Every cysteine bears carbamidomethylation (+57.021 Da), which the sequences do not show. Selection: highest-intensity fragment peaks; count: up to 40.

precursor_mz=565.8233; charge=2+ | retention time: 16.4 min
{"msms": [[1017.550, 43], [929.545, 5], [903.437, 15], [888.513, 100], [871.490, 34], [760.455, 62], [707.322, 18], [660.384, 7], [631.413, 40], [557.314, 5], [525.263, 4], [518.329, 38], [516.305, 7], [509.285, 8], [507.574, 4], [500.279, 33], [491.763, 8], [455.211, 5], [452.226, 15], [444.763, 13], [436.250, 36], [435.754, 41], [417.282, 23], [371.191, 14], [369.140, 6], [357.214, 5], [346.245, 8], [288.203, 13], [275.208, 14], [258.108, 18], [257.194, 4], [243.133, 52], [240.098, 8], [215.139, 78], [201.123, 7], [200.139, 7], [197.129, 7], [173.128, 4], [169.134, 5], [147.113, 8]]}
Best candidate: IEQELTAAKK
Confidence in the match: 99%
Close rivals: nothing close
PTMs: none
Calculated mass: 1129.6343 Da
Precursor error: -2.0 ppm
Intensity explained: 84%
Cleavages seen: 9 of 9
Source protein: Charged multivesicular body protein 4b (CHMP4B, Q9H444)
Observed mass: 1129.632 Da
Order not shown by the fragments: none
Ion assignments: 147.113 (y1); 275.208 (y2); 346.245 (y3); 417.282 (y4); 518.329 (y5); 631.413 (y6); 760.455 (y7); 888.513 (y8); 444.763 (y8 2+); 1017.550 (y9); 509.285 (y9 2+); 243.133 (b2); 371.191 (b3); 257.194 (y2-H2O); 871.490 (y8-NH3); 435.754 (y8-H2O 2+); 436.250 (y8-NH3 2+); 500.279 (y9-H2O 2+); 215.139 (a2); 557.314 (parent-NH3 2+); 200.139 (AK internal); 240.098 (EQ-H2O internal); 258.108 (EQ internal); 357.214 (LTAA internal)

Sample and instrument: The biological material was derived from Homo sapiens. Conditions of this sample: strain: HEK293T; material: virus-like particles; genotype: GAG-unrelated bait (control). Digestion of the proteins employed trypsin. MS2 fragmentation method: HCD.